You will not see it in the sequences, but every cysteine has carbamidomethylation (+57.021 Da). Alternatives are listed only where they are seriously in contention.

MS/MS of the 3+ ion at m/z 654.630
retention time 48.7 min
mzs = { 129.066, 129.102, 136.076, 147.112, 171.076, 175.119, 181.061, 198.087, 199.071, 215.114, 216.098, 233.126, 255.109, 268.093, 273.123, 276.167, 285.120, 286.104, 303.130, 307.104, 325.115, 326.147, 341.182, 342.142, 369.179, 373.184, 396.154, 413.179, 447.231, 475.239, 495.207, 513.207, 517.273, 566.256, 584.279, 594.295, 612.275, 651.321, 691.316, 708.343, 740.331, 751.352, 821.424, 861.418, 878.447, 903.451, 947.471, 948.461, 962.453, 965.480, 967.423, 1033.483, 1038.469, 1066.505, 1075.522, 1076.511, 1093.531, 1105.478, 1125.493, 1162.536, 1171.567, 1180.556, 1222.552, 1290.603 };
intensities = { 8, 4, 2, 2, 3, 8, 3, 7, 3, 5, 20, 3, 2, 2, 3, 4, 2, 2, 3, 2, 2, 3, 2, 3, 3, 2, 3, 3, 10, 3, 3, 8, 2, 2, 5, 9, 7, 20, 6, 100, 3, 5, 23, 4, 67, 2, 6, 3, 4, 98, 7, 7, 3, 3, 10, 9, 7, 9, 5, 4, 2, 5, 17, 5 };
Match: HSSGSGVQPSASEFEHYR
Probability correct: 90%
Modifications: none; Formula: C83H120N26O30; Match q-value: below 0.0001; Source protein: Uncharacterized protein (g.16770, A0A1B6F3E1); Location: 141-158; Observed mass: 1960.868 Da; Order not shown by the fragments: H1-G6, S12-E13, F14-E15, H16-Y17
Annotation: 136.076 = Y immonium, 175.119 = y1, 475.239 = y3, 513.207 = b6, 584.279 = a7, 612.275 = b7, 740.331 = b8, 751.352 = y5, 967.423 = y7, 1038.469 = y8, 1125.493 = y9, 1222.552 = y10
Probable second peptide in the scan: GASQSGLGGFGNTR, 2+, precursor 654.82. Ions: 129.066 = b2, 216.098 = b3, 276.167 = y2, 447.231 = y4, 594.295 = y5, 651.321 = y6, 708.343 = y7, 821.424 = y8, 878.447 = y9, 965.480 = y10

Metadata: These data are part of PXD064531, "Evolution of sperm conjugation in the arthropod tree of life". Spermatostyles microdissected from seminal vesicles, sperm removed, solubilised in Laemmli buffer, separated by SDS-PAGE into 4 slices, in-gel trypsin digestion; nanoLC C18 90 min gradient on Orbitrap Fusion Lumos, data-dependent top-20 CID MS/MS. Recorded for this sample: organism: Cuerna striata; material: spermatostyles (pooled from several males); extract: SDS-PAGE gel slice, in-gel tryptic digest; fraction: gel slice 4. Digestion of the proteins employed trypsin. What were the spectra measured on? Orbitrap Fusion Lumos.